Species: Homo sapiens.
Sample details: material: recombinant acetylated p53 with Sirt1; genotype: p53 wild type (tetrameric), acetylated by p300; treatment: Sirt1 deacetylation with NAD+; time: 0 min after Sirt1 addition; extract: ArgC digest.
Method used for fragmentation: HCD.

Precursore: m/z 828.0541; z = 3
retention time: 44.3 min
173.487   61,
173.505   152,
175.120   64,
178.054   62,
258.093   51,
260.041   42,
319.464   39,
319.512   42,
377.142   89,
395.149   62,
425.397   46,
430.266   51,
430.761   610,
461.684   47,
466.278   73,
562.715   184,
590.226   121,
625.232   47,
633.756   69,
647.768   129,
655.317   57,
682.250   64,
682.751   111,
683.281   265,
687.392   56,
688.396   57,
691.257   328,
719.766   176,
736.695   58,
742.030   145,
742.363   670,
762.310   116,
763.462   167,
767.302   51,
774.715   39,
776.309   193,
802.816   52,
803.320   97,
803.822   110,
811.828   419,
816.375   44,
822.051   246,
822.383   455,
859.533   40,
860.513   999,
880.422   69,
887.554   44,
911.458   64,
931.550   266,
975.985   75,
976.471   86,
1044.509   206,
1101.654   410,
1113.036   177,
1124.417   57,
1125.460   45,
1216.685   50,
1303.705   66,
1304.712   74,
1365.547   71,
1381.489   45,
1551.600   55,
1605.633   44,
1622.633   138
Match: C[+57.0215]PHHERC[+57.0215]SDSDGLAPPQHLIR (0.99)
Modified residues: carbamidomethylation on C1 and carbamidomethylation on C7
Elemental formula: C102H160N36O33S2
Theoretical neutral mass: 2481.1390 Da
Mass error: +0.6 ppm
Matched intensity: 73%
Bond coverage: 13 of 20
Protein: Cellular tumor antigen p53 (TP53, P04637)
Neutral mass: 2481.140 Da
Order not shown by the fragments: R6-D9, P16-I20
Assigned peaks: 175.12 y1+; 258.09 b2+; 377.14 b3-H2O+; 395.15 b3+; 430.76 y7++; 466.28 y8++; 590.23 b9++; 625.23 b10-NH3++; 682.25 b11-H2O++; 691.26 b11++; 719.77 b12++; 742.36 y19+++; 763.46 y6+; 767.30 b13-H2O++; 774.72 y20+++; 776.31 b13++; 802.82 b14-H2O++; 803.32 b14-NH3++; 803.82 b14-NH3++ M+1; 811.83 b14++; 822.05 prec-H2O+++; 822.38 prec-NH3+++; 860.51 y7+; 911.46 y16++; 931.55 y8+; 975.99 y17++; 1044.51 y18++; 1101.65 y10+; 1113.04 y19++; 1216.69 y11+; 1303.71 y12+; 1304.71 y12+ M+1; 1551.60 b13+; 1605.63 b14-NH3+